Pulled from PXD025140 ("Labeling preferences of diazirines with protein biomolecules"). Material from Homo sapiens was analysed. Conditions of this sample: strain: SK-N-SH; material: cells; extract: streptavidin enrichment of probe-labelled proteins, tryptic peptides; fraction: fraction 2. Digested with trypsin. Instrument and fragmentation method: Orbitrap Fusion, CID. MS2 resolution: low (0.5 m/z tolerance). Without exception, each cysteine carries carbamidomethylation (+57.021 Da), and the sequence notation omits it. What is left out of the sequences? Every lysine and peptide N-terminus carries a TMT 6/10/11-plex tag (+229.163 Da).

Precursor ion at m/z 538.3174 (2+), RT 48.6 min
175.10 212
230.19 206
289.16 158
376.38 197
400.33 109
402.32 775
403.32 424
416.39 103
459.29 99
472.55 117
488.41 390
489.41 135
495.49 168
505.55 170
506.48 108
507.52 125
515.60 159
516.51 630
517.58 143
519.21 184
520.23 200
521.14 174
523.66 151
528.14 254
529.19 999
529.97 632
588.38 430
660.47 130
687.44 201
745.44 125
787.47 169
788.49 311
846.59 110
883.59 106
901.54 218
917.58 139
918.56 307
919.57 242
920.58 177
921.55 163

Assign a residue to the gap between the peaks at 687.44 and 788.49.
Gap of 101.05 observed, consistent with residue mass 101.05 for threonine (T).

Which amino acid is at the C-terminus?
Arginine (R).

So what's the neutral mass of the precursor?
The neutral mass is 1074.620 Da, from (m/z − 1.00728) × 2.

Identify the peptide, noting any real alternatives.
TQEVTLR (high, 98%)

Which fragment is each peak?
prec-H2O^2 529.19 | b3 588.38 | y4 488.41 | b5 788.49 | b6 901.54 | y1 175.10 | b4 687.44 | y4 13C 489.41 | y6 745.44 | b6-H2O 883.59 | b2 459.29

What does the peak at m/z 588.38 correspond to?
The peak at m/z 588.38 comes from b3, that is, the first 3 residues (TQE), charge 1+.

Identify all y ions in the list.
y1, y4 and y6.

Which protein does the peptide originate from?
Peroxidasin homolog (PXDN, Q92626), residues 328 to 334.

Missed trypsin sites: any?
No.